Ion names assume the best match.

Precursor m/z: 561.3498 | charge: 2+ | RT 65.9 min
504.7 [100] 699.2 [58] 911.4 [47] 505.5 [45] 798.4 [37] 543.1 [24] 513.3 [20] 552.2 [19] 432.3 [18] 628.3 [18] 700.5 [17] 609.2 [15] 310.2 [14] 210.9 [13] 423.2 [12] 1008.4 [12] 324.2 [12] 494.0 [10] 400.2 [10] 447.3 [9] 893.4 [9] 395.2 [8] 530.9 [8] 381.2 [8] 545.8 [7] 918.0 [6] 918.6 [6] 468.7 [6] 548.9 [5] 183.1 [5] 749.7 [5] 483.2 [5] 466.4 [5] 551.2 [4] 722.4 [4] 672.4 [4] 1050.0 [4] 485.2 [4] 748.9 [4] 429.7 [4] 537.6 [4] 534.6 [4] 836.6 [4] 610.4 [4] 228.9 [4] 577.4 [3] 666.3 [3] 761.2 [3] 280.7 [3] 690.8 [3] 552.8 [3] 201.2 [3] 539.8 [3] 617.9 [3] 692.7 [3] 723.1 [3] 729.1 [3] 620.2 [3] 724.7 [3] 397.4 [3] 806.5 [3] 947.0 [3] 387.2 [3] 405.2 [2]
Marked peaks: 400.2 = y4 | 513.3 = y5 | 628.3 = y6 | 699.2 = y7 | 798.4 = y8 | 911.4 = y9 | 1008.4 = y10 | 504.7 = y10^2 | 210.9 = b2 | 324.2 = b3 | 423.2 = b4 | 494.0 = b5 | 609.2 = b6 | 722.4 = b7 | 918.6 = b9 | 893.4 = y9-H2O | 447.3 = y9-H2O^2 | 405.2 = b4-H2O | 183.1 = a2 | 395.2 = a4 | 552.2 = precursor-H2O^2
Putative IDs:
1. IPLVADLPVGK [high, 99%]
Chemical formula: C53H92N12O14
Mass error: -0.5 ppm
Bond coverage: 8 of 10
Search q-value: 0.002
Precursor neutral mass: 1120.685 Da

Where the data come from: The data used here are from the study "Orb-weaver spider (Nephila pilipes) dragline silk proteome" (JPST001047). The biological material was derived from Nephila pilipes. Experimental condition: material: dragline silk. The protein sample was treated with trypsin for digestion. Acquired on LTQ Orbitrap. Fragment masses are of low resolution, good to about 0.5 m/z.